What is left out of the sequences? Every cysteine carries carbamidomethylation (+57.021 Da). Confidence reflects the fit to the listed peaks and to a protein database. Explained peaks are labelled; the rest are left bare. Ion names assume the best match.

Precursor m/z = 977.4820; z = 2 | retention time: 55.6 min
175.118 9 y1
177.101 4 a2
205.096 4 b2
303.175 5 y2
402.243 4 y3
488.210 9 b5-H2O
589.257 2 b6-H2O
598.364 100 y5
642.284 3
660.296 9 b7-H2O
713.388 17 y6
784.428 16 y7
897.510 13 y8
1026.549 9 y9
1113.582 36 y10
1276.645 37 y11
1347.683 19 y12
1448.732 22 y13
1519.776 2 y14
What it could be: {"GFETATAYSELADPVVQR": "confident, 99%"}
Theoretical neutral mass: 1952.9480 Da
Error: +0.8 ppm
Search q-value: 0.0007

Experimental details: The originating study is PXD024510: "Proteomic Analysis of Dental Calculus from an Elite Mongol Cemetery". Shotgun palaeoproteomics of ancient human dental calculus from Mongol-era elite individuals in permafrost burials was used to detect dietary proteins, especially milk proteins from yak, horse, cattle and sheep/goat. Calculus from 11 adult individuals was analysed, one run per individual, with no experimental groups. The sample: organism: Homo sapiens; material: dental calculus (archaeological); extract: SP3 protein extraction, trypsin digest. Proteolysis was carried out with trypsin.